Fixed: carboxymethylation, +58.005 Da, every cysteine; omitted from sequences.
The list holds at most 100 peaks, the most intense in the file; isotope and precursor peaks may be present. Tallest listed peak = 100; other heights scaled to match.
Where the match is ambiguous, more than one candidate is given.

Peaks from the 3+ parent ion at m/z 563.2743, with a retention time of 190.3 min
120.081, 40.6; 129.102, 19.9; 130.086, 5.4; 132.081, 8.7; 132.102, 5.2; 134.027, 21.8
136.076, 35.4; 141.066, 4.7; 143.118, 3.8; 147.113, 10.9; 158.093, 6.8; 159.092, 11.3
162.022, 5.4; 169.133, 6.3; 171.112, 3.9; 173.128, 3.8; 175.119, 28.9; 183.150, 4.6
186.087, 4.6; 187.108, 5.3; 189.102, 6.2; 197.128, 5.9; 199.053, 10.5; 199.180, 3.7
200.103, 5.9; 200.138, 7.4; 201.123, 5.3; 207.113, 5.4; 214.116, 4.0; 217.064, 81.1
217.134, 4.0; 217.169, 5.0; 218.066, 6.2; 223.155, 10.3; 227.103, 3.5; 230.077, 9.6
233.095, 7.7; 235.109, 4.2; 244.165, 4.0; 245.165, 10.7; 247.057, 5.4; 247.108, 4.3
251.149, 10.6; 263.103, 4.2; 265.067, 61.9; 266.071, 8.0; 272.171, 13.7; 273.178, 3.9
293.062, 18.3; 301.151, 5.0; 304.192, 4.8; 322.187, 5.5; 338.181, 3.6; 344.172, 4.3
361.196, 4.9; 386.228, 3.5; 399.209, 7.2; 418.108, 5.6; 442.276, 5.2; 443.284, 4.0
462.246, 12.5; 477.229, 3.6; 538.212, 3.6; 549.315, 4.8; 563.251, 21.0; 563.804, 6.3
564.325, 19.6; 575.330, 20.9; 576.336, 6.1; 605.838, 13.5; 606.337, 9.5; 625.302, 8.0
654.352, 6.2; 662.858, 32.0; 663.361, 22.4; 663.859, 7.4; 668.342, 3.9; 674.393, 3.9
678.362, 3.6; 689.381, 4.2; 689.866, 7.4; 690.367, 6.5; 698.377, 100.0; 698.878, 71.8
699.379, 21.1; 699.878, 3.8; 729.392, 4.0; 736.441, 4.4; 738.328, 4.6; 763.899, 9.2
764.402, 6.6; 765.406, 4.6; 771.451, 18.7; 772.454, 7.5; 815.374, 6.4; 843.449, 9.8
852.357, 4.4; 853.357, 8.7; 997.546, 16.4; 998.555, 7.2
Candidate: CMANGRPEPVITWR - 0.99
Calculated mass: 1686.7970 Da
Error: +2.4 ppm
Bond coverage: 11 of 13
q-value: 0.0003
Neutral mass: 1686.801 Da
Interpreted peaks: y12++ = 698.38, y12++ M+1 = 698.88, a2 = 265.07, y11++ = 662.86, y1 = 175.12, y11++ M+1 = 663.36, a1 = 134.03, y12++ M+2 = 699.38, y4 = 575.33, y6 = 771.45, b2 = 293.06, y8 = 997.55, y10++ = 605.84, y3 = 462.25, Imm-W = 159.09, y10++ M+1 = 606.34, y13++ = 763.90, a2 M+1 = 266.07, y6 M+1 = 772.45, y12-NH3++ = 689.87, y11++ M+2 = 663.86, y8 M+1 = 998.56, internal ANGR = 399.21, y1-NH3 = 158.09, y13++ M+1 = 764.40, y12-NH3++ M+1 = 690.37, internal PV-CO = 169.13, y11-NH3++ = 654.35, y4 M+1 = 576.34, internal PV = 197.13, y2 = 361.20, internal AN = 186.09, y2-NH3 = 344.17, y5 = 674.39, y12++ M+3 = 699.88, internal PE = 227.10, y6++ = 386.23

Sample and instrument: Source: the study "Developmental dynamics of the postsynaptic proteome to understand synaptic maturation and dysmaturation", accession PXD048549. Species in the dataset: Callithrix jacchus and Mus musculus. Postsynaptic density purified by differential and sucrose gradient centrifugation; reduction, carboxymethylation, desalting, trypsin digestion; nano-LC C18 250 min gradient on Q Exactive HF-X, positive mode, top-10 data-dependent acquisition, label-free quantification. The sample: health: normal; time: adult; extract: postsynaptic density fraction. Cleaved with trypsin. Instrument and fragmentation method: Q Exactive HF-X, HCD.